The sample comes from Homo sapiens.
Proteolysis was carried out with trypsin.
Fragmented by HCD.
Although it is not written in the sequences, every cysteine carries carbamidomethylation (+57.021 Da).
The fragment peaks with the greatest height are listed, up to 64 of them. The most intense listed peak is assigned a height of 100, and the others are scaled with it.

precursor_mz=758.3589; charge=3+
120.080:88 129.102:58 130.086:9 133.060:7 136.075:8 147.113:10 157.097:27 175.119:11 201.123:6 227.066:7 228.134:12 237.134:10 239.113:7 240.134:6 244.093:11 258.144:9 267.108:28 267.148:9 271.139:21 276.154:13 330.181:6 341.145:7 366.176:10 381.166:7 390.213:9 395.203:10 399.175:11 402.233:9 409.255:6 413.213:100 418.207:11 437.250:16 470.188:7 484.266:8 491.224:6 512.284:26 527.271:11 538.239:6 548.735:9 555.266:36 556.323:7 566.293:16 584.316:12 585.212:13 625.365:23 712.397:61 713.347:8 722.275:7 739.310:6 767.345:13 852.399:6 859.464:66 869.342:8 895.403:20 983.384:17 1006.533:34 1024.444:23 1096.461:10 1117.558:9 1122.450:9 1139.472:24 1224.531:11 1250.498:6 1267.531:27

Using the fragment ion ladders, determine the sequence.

The precursor ion at m/z 758.3589 carries charge 3+, so its neutral mass is 2272.055 Da.

With water plus a proton (19.018) as the starting point, the y ladder from the C-terminus reads:
y1 147.113: +128.095 = K
y2 276.154: +129.041 = E
y3 413.213: +137.059 = H
y4 512.284: +99.071 = V
y5 625.365: +113.081 = L/I
y6 712.397: +87.032 = S
y7 859.464: +147.067 = F
y8 1006.533: +147.069 = F
Beyond the last y ion, up to the whole peptide (MH+): 1266.53 = a gap (residues unknown)

b ions: N-terminus first, starting mass one proton (1.007):
b 157.097: +156.090 = possibly R, or G + V
b 271.139: +114.042 = N
b 418.207: +147.068 = F
b 555.266: +137.059 = H
b 767.345: +212.079 = possibly D + P
b 895.403: +128.058 = Q
b 1024.444: +129.041 = E
b 1139.472: +115.028 = D
b 1267.531: +128.059 = Q

So far the sequence reads [gap 156.090]NFH[gap 212.079]QEDQFFSLVHEK, with masses in place of the unread parts. Mass does not tell L from I, so L stands for either.

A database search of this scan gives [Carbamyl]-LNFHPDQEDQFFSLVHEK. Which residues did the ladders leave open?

The gap of 156.090 is [Carbamyl]-L, calculated 156.090.
The gap of 212.079 is PD, calculated 212.080.
Its calculated mass is 2272.055 Da, and the precursor gives 2272.055.

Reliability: 0.99
Marked peaks:
- y1, 147.11
- y2, 276.15
- y3, 413.21
- y4, 512.28
- y5, 625.37
- y6, 712.40
- y7, 859.46
- y8, 1006.53
- b1, 157.10
- b2, 271.14
- b3, 418.21
- b4, 555.27
- b6, 767.35
- b7, 895.40
- b8, 1024.44
- b9, 1139.47
- b10, 1267.53
- y1-NH3, 130.09
- y2-H2O, 258.14
- y3-H2O, 395.20
- y9-NH3, 1117.56
- b4-NH3, 538.24
- b9-NH3, 1122.45
- b10-NH3, 1250.50
- a1, 129.10
- a3, 390.21
- a4, 527.27
- internal SL, 201.12
- internal VH, 237.13
- internal HE-CO, 239.11
- internal DQ, 244.09
- internal HE, 267.11
- internal PDQ, 341.15
- internal VHE, 366.18
- internal NFH, 399.18
- internal SLVH, 437.25
- internal PDQE, 470.19
- internal PDQED, 585.21
- imm(F), 120.08